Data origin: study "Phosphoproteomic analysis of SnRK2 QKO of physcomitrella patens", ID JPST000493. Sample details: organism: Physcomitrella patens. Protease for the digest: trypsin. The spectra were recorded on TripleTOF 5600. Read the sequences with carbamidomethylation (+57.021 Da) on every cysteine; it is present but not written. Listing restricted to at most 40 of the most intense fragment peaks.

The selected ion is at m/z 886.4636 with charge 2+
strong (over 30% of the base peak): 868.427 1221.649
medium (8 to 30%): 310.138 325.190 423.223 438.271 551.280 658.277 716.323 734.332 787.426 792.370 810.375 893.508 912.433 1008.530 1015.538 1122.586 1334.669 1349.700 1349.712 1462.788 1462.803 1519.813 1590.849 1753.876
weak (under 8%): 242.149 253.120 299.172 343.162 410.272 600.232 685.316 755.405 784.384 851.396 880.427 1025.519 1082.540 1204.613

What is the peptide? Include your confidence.
- LPNLPGTSIDNVQLGAY, high, 99%

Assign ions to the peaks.
253.120 y2; 310.138 y3; 423.223 y4; 551.280 y5; 1334.669 y13; 325.190 b3; 438.271 b4; 893.508 b9; 1008.530 b10; 1122.586 b11; 1221.649 b12; 1349.712 b13; 1462.788 b14; 1519.813 b15; 1590.849 b16; 1204.613 b12-17; 242.149 internal-QL; 299.172 internal-QLG; 343.162 internal-IDN

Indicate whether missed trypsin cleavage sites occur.
Count: 0.

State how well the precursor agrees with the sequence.
A theoretical m/z of 886.4649 puts the error at -1.4 ppm.